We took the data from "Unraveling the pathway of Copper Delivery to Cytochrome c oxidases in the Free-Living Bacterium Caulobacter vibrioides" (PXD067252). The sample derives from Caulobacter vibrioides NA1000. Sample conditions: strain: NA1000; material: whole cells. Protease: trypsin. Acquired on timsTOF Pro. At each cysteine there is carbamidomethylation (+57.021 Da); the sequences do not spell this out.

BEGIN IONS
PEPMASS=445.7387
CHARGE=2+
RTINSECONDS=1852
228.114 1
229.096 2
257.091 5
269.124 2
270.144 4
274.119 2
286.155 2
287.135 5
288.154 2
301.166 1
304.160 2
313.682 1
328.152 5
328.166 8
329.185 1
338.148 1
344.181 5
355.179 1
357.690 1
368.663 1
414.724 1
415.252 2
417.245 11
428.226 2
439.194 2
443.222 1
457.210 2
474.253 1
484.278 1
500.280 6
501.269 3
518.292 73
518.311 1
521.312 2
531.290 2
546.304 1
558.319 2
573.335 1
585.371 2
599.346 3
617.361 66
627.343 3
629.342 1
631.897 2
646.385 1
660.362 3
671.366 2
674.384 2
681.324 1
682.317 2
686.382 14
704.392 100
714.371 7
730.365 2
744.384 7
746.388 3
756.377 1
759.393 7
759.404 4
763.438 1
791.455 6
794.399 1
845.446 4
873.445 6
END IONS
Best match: WSVTIER
Estimated probability: 0.99
Chemical formula: C40H63N11O12 | Calculated monoisotopic mass: 889.4658 Da | Precursor error: -3.3 ppm | Cleavages seen: 5 of 6 | From protein: DegP/HtrA-family serine protease (CCNA_01341, A0A0H3C696) | Taxon: Caulobacter vibrioides | Observed mass: 889.463 Da
Fragment ions:
270.144	int. SVT-H2O
274.119	b2
287.135	y2-NH3
288.154	int. SVT
304.160	y2
344.181	int. TIE
355.179	b3-H2O
417.245	y3
500.280	y4-H2O
501.269	y4-NH3
518.292	y4
599.346	y5-H2O
617.361	y5
686.382	y6-H2O
704.392	y6